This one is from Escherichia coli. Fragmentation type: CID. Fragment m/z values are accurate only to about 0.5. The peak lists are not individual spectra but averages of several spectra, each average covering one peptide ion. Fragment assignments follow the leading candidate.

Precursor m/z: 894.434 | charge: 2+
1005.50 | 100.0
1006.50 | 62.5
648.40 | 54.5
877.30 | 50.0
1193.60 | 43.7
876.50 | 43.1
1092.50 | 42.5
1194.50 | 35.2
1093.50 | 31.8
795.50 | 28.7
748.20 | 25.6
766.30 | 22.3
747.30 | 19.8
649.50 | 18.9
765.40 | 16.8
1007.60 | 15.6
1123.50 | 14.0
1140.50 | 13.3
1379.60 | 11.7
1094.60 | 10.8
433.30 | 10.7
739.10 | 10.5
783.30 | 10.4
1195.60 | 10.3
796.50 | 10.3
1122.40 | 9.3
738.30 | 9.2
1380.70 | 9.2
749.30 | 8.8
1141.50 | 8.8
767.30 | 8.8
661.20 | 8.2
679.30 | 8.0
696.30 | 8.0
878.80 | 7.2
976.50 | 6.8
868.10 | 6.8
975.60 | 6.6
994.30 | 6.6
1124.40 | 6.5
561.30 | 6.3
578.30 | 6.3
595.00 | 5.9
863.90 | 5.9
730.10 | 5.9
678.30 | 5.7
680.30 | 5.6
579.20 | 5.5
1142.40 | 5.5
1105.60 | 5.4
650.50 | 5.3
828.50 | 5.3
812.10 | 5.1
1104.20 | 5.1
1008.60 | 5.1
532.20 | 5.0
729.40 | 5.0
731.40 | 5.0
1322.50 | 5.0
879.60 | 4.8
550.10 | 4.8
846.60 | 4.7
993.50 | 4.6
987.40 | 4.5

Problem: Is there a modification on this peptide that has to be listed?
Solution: No modifications to list.

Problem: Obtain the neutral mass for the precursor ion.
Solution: Computed: 1786.853 Da. Method: (m/z − 1.00728) × 2.

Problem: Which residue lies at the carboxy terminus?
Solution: Lysine, i.e. K.

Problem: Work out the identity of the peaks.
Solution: 433.30 -> y4; 561.30 -> y5 +Q; 648.40 -> y6 +S; 795.50 -> y7 +F; 1005.50 -> y9 +PL; 1092.50 -> y10 +S; 1193.60 -> y11 +T; 1322.50 -> y12 +E; 1379.60 -> y13 +G; 747.30 -> y14++ +N; 696.30 -> b6; 783.30 -> b7 +S; 993.50 -> b9 +PL; 1140.50 -> b10 +F; 987.40 -> y9-H2O; 738.30 -> y14-H2O++; 578.30 -> b5-NH3; 678.30 -> b6-H2O; 679.30 -> b6-NH3; 765.40 -> b7-H2O; 766.30 -> b7-NH3; 976.50 -> b9-NH3; 1122.40 -> b10-H2O; 1123.50 -> b10-NH3; 649.50 -> y6 iso1; 767.30 -> b7-NH3 iso1; 796.50 -> y7 iso1; 1006.50 -> y9 iso1; 1093.50 -> y10 iso1; 1124.40 -> b10-NH3 iso1; 1141.50 -> b10 iso1; 1194.50 -> y11 iso1; 1380.70 -> y13 iso1

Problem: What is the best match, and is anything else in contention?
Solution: FFNGETSPLFSQSQAK
Match confidence: high

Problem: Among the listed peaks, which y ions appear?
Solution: y4, y5, y6, y7, y9, y10, y11, y12, y13 and y14.

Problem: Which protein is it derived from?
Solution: Diaminopropionate ammonia-lyase (ygeX, P66899), residues 15 to 30.